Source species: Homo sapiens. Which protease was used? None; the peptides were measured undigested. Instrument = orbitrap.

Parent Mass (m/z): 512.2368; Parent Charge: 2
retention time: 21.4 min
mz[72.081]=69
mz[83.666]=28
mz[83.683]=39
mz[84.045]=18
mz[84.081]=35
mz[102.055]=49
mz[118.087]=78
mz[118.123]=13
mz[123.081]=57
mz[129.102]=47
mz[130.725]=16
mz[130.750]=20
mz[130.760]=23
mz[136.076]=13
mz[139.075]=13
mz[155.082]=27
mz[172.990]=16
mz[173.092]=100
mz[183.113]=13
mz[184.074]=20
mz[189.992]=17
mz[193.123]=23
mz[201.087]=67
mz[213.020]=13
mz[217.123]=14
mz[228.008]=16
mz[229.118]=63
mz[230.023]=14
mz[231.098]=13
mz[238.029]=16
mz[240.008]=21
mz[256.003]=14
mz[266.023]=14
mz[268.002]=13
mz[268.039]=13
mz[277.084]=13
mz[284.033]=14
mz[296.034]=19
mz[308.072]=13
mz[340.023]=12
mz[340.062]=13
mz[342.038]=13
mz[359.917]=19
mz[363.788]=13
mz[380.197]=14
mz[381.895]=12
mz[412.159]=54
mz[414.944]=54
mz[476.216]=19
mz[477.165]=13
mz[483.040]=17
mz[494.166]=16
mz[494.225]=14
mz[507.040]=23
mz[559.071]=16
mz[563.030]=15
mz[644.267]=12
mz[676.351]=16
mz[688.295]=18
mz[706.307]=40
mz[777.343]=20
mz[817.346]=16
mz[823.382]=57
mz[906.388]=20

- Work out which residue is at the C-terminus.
  Valine, written V.

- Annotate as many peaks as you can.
  72.081 is imm. V | 84.045 is imm. E-H2O | 84.081 is imm. K-NH3 | 102.055 is imm. E | 118.087 is y1+ | 173.092 is a2+ | 201.087 is b2+ | 229.118 is y2-H2O+ | 476.216 is internal-M[Oxidation]EKA | 477.165 is b4+ | 676.351 is y6+ | 777.343 is b7+ | 823.382 is y7+ | 906.388 is b8+

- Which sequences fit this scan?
  AEM[Oxidation]EKATEV (90%)

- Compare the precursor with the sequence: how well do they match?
  m/z (calc) = 512.2368; error = 0.0 ppm.